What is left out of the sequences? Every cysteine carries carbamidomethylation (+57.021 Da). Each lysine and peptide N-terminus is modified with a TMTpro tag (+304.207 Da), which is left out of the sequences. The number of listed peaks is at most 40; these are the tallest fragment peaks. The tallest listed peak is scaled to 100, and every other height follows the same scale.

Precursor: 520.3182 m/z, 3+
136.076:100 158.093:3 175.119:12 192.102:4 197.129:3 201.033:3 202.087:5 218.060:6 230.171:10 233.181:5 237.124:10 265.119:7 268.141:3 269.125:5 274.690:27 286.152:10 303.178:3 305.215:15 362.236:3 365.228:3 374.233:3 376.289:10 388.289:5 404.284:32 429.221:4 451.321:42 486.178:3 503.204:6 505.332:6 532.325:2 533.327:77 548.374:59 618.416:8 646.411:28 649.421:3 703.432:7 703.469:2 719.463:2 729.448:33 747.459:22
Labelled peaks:
ion	m/z
imm(Y)	136.08
internal-TY-CO	237.12
internal-TY	265.12
y2^2	274.69
cleaved tag	305.22
a1	376.29
b1	404.28
y1	451.32
a2	505.33
b2	533.33
y2	548.37
a3	618.42
b3	646.41
y3	649.42
a4	719.46
b4-H2O	729.45
b4	747.46
Sequences that fit:
1. VEITYTPK 0.99
Modifications: only the fixed ones; Formula: C60[13C]14H121N11[15N]4O20; Cleavages seen: 7 of 7; Order not shown by the fragments: none

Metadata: This sample is of Rattus norvegicus origin. Digested with trypsin. Fragmentation: HCD; instrument: Orbitrap Fusion.